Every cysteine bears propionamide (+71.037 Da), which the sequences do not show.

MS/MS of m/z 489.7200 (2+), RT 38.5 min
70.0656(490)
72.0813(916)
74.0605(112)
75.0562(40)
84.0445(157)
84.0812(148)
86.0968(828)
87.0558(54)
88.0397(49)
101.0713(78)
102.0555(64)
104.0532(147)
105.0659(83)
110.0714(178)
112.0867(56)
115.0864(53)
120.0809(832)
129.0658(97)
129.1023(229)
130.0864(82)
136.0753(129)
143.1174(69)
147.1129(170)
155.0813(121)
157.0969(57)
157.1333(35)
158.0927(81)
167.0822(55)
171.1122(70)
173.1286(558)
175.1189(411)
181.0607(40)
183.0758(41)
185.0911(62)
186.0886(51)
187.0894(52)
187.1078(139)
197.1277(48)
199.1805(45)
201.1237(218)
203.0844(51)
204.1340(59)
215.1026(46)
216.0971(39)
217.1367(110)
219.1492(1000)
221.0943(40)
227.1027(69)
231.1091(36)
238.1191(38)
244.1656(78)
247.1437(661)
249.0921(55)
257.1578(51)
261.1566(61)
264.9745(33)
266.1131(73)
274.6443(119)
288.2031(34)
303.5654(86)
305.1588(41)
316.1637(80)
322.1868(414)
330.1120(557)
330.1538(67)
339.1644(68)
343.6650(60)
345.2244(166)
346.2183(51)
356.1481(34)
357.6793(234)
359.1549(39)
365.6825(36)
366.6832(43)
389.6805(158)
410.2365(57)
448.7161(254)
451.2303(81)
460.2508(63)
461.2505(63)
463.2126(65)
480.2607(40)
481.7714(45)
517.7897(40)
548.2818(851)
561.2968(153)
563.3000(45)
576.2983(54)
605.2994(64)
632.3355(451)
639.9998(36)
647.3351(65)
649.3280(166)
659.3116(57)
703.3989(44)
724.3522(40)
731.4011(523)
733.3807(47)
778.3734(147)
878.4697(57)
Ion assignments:
175.1189: y1 +R
322.1868: y2 +F
451.2303: y3 +E
548.2818: y4 +P
274.6443: y4²⁺
649.3280: y5 +T
183.0758: b2 +[Gln->pyro-Glu]-QA
330.1120: b3 +M[Oxidation]
158.0927: y1-NH3
305.1588: y2-NH3
316.1637: y5-H2O²⁺
389.6805: y6-H2O²⁺
266.1131: b3-CH4SO
84.0445: a1
155.0813: a2
70.0656: Imm-P
74.0605: Imm-T
101.0713: Imm-Q
102.0555: Imm-E
104.0532: Imm-M
112.0867: Imm-R-NH3
120.0809: Imm-F
Call: [Gln->pyro-Glu]-QAM[Oxidation]TPEFR
Assignment confidence: high
Calculated mass: 977.4277 Da | Error: -2.3 ppm | Matched intensity: 33% | Bond coverage: 6 of 7 | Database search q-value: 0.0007 | Protein match: Serine hydroxymethyltransferase, cytosolic (SHMT1, Q5E9P9) | Order not shown by the fragments: Q1-A2
Likely interfering peptide: SIMALSDGGK (2+, m/z 489.75): y1 147.1129, b2 201.1237, y2 204.1340, y3 261.1566, y5 463.2126, y6 576.2983, y7 647.3351, y8 778.3734

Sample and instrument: The material is from Bos taurus. Conditions of this sample: strain: German Holstein; material: kidney cortex and medulla; medium: total mixed ration, 15% crude protein. enzyme=trypsin. Instrument | Q Exactive HF.